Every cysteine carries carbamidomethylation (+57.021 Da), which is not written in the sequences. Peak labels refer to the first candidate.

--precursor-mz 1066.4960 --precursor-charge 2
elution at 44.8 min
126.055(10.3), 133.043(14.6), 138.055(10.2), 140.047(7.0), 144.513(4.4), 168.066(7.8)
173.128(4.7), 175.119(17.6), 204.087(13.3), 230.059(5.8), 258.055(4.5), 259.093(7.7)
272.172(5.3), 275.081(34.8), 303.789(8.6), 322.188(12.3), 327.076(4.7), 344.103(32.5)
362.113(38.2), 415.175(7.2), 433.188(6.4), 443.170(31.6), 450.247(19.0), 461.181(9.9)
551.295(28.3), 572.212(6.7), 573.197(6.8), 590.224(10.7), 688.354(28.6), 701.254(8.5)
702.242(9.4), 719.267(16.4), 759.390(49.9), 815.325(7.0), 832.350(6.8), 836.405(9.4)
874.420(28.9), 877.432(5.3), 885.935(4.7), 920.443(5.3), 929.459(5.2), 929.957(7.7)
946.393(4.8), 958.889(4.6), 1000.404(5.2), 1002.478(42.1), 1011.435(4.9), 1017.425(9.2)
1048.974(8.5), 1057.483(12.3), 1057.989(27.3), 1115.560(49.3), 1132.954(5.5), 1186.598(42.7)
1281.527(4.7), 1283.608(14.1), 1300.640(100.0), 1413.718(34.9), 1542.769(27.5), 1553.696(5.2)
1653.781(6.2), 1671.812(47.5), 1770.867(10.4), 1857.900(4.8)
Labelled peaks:
mz,ion
133.043,a1
175.119,y1
258.055,b2-17
259.093,int(EE)
275.081,b2
322.188,y2
344.103,b3-18
362.113,b3
433.188,a4
443.170,b4-18
450.247,y3
461.181,b4
551.295,y4
572.212,b5-18
573.197,b5-17
590.224,b5
688.354,y5
701.254,b6-18
702.242,b6-17
719.267,b6
759.390,y6
815.325,b7-17
832.350,b7
836.405,y14^2+
874.420,y7
877.432,y15-17^2+
885.935,y15^2+
929.459,y16^2+
929.957,y16^2+ iso1
946.393,b8
1000.404,b9-17
1002.478,y8
1017.425,b9
1057.483,prec-18^2+
1057.989,prec-17^2+
1115.560,y9
1186.598,y10
1283.608,y11-17
1300.640,y11
1413.718,y12
1542.769,y13
1671.812,y14
1770.867,y15
1857.900,y16
ID: CNSVEEINALQDAHTQFR [99%]
Explained intensity: 87%
Cleavages seen: 16 of 17
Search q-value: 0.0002
Measured neutral mass: 2130.977 Da
Order taken from the database: C1-N2

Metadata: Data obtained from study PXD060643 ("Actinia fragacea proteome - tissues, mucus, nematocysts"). The sample was prepared from Actinia fragacea. SDT lysis with sonication (tissues homogenised), FASP with trypsin digestion, C18 desalting; nano-LC-MS/MS on PepMap C18 column, Q Exactive HF, positive mode, data-dependent top-15 acquisition. Experimental condition: extract: SDT buffer protein extract, trypsin digest. The proteins were cleaved with trypsin. Run on Q Exactive HF, fragmented with HCD.